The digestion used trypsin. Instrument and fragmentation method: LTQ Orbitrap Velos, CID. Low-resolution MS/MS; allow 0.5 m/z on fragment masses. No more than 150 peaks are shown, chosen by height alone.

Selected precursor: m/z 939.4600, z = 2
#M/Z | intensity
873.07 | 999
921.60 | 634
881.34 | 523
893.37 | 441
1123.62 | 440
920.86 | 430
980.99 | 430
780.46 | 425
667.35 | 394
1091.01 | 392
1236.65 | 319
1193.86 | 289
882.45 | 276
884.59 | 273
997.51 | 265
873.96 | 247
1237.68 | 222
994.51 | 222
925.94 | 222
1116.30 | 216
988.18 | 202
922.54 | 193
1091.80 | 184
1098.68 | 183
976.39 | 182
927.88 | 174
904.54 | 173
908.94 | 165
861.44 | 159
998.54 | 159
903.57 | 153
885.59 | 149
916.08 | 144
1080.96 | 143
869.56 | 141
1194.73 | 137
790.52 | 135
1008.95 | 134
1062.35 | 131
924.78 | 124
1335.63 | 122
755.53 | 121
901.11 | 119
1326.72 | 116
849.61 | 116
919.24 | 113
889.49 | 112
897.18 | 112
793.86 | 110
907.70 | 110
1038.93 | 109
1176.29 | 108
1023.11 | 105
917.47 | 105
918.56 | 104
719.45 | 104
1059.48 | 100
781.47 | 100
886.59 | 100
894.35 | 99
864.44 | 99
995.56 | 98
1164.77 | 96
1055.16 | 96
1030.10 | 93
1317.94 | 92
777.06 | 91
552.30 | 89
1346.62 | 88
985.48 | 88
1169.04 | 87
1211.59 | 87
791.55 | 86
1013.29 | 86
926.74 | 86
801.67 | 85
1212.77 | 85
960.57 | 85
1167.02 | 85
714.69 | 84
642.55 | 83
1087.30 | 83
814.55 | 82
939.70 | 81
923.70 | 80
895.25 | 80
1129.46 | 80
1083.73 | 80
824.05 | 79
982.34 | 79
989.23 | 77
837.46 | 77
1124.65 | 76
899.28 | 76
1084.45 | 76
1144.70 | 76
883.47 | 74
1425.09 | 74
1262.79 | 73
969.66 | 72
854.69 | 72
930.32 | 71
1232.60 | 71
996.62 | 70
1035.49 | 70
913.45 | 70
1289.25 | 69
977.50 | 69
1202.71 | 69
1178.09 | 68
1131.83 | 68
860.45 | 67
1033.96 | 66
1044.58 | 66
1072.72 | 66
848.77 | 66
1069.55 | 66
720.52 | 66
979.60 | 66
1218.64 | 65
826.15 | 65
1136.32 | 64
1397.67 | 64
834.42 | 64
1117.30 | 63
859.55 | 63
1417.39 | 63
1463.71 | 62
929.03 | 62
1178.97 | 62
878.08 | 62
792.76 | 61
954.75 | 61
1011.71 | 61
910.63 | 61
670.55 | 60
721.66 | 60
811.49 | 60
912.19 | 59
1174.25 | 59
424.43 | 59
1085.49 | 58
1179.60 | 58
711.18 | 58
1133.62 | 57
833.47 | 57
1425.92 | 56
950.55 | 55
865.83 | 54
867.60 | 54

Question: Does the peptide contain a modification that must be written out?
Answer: Yes, specifically oxidation on M13.

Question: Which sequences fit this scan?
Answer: GEVEQVLELTLDM[Oxidation]TER
Match confidence: very strong, 99%

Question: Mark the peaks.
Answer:
- 552.30: y4
- 667.35: y5
- 755.53: b7
- 780.46: y6
- 781.47: y6 isotope
- 864.44: y7-NH3
- 881.34: y7
- 882.45: y7 isotope
- 884.59: b8
- 885.59: b8 isotope
- 979.60: b9-H2O
- 994.51: y8
- 995.56: y8 isotope
- 997.51: b9
- 998.54: b9 isotope
- 1098.68: b10
- 1123.62: y9
- 1124.65: y9 isotope
- 1218.64: y10-H2O
- 1236.65: y10
- 1237.68: y10 isotope
- 1326.72: b12
- 1335.63: y11
- 1463.71: y12

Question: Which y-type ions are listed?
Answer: y4, y5, y6, y7, y8, y9, y10, y11 and y12.

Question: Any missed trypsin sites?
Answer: Missed sites: 0.

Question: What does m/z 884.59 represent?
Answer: m/z 884.59 is identified as b8, representing the first 8 residues (GEVEQVLE), charge 1+.

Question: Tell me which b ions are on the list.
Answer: b7, b8, b9, b10 and b12.